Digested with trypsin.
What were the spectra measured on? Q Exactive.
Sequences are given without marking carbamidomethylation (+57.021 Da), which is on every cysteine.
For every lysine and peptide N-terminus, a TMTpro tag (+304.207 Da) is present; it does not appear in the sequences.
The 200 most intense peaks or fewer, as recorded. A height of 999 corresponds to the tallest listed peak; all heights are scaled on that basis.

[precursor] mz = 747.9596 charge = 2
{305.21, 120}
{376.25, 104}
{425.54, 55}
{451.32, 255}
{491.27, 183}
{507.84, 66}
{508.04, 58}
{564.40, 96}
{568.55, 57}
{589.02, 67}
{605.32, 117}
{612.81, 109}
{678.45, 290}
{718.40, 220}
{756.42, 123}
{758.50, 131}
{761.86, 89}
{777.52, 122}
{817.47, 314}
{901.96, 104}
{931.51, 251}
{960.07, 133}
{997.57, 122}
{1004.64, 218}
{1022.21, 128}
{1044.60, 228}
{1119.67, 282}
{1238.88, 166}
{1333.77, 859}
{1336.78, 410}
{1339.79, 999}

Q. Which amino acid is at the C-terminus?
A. It is lysine (K).

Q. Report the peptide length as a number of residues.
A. Number of residues: 8.

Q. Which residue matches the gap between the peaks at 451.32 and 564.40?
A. A gap of 113.08 fits leucine or isoleucine (L/I), residue mass 113.08.

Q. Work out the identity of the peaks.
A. 305.21 (tag ion), 376.25 (b1+), 451.32 (y1+), 491.27 (b2+), 564.40 (y2+), 605.32 (b3+), 678.45 (y3+), 718.40 (b4+), 777.52 (y4+), 817.47 (b5+), 931.51 (b6+), 1004.64 (y6+), 1044.60 (b7+), 1119.67 (y7+)

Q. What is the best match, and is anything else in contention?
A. ADNLVNLK
Match probability: 0.99

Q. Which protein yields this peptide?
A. Integrin alpha-2 (ITGA2, P17301), residues 922 to 929.

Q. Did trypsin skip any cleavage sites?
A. Missed sites: 0.

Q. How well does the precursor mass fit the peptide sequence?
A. We calculate m/z 747.9604, so the error is -1.1 ppm.